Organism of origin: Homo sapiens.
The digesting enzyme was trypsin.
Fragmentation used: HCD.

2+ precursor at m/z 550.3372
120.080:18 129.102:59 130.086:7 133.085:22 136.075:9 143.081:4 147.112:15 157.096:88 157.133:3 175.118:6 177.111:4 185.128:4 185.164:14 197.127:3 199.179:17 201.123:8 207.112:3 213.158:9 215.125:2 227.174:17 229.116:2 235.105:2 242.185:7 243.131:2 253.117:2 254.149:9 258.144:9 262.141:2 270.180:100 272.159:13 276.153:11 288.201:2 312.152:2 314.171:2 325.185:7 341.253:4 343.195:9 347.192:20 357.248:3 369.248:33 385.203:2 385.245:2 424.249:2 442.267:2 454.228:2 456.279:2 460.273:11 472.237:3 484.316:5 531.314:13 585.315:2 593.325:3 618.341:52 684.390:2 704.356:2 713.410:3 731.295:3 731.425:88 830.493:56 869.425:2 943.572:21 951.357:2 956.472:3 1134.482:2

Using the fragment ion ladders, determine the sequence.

Converting the precursor at m/z 550.3372 (2+) to neutral mass gives 1098.660 Da.

Reading the y ions from the C-terminus, with water plus a proton (19.018) as the start:
y1 147.112: +128.094 = K
y2 276.153: +129.041 = E
y3 347.192: +71.039 = A
y4 460.273: +113.081 = L/I
y5 531.314: +71.041 = A
y6 618.341: +87.027 = S
y7 731.425: +113.084 = L/I
y8 830.493: +99.068 = V
y9 943.572: +113.079 = L/I
Step from the final y ion to the whole peptide (MH+): 156.10 = a gap that could be R, or G + V

b ions in order from the N-terminus, measured from a proton (1.007):
b? 157.096: +156.089 = a gap that could be R, or G + V
b? 270.180: +113.084 = L/I
b? 369.248: +99.068 = V

Reading, N- to C-terminus: [156.089]LVLSALAEK (unresolved stretches are given as masses). L = Leu or Ile.

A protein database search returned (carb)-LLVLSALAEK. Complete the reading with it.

Gap 156.089 -> (carb)-L (156.090)
Calculated mass 1098.665 Da; observed 1098.660 Da.

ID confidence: very strong
Identified fragments: 270.180 is b2 | 157.096 is b1 | 731.425 is y7 | 129.102 is a1 | 830.493 is y8 | 618.341 is y6 | 369.248 is b3 | 943.572 is y9 | 347.192 is y3 | 147.112 is y1 | 185.164 is int LV-CO | 272.159 is int LSA | 531.314 is y5 | 460.273 is y4 | 276.153 is y2 | 254.149 is int LSA-H2O | 258.144 is y2-H2O | 213.158 is int LV | 343.195 is int SALA | 201.123 is int LS | 242.185 is a2 | 130.086 is y1-NH3 | 341.253 is a3 | 185.128 is int AL | 157.133 is int AL-CO | 713.410 is y7-H2O | 385.245 is int LSAL | 314.171 is int LAE | 385.203 is int ALAE | 442.267 is y4-H2O